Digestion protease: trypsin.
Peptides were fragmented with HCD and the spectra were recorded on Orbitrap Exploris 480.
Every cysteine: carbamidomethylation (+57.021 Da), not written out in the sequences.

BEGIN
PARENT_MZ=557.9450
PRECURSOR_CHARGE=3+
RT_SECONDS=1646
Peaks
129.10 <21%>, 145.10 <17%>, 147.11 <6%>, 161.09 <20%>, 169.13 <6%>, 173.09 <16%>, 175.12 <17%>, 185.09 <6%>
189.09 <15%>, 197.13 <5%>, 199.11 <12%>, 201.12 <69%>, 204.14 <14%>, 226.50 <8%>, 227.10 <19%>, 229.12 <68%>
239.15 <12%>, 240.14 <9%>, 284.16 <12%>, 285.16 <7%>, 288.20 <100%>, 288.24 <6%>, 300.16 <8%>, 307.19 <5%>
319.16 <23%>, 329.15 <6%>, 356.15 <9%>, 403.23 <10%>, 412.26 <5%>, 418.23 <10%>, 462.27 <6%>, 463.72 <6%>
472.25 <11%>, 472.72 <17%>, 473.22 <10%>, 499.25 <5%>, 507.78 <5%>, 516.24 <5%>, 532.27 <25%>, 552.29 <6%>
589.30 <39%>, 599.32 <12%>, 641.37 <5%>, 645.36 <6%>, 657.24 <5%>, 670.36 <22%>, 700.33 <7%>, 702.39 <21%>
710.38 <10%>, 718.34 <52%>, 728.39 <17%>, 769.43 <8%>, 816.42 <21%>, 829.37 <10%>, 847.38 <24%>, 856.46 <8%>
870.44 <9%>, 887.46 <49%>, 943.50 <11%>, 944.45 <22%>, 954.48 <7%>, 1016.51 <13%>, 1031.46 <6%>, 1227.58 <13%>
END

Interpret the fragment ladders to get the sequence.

Charge 3+ and m/z 557.9450 put the neutral mass of the precursor at 1670.813 Da.

y-ion ladder, read starting at the C-terminus, from H2O plus a proton (19.018):
y1 175.12: +156.10 = R
y2 288.20: +113.08 = L/I
y3 403.23: +115.03 = D
y4 532.27: +129.04 = E
y5 589.30: +57.03 = G
y6 718.34: +129.04 = E
y7 847.38: +129.04 = E
y8 944.45: +97.07 = P
Remainder from the last y ion to MH+: 727.37 = unidentified residues

The b series goes from the N-terminus, and its starting value is a proton (1.007):
b2 189.09: +188.08 = tentatively S + T, order unknown
b? 641.37: +452.28 = unidentified residues
b? 728.39: +87.02 = S
b? 954.48: +226.09 = tentatively E + P, order unknown

These steps get as far as (188.08 Da)(452.28 Da)SPEEGEDLR, leaving the gaps open. Read L as L or I.

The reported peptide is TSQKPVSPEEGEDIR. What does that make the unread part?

Gap 188.08 -> TS (188.080)
Gap 452.28 -> QKPV (452.275)
The peptide's calculated mass is 1670.811 Da.

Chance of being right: 0.99
Labelled peaks: y1 (175.12) | y2 (288.20) | y3 (403.23) | y4 (532.27) | y5 (589.30) | y6 (718.34) | y7 (847.38) | y8 (944.45) | y8^2 (472.72) | y9 (1031.46) | y9^2 (516.24) | y11 (1227.58) | b2 (189.09) | b6 (641.37) | b7 (728.39) | b9 (954.48) | y6-H2O (700.33) | y7-H2O (829.37) | y8-H2O^2 (463.72) | b7-H2O (710.38) | a2 (161.09) | PV-CO internal (169.13) | SP internal (185.09) | PV internal (197.13) | PE-CO internal (199.11) | DI-CO internal (201.12) | PE internal (227.10) | DI internal (229.12) | PVS internal (284.16) | PEE internal (356.15) | PEEGED internal (657.24)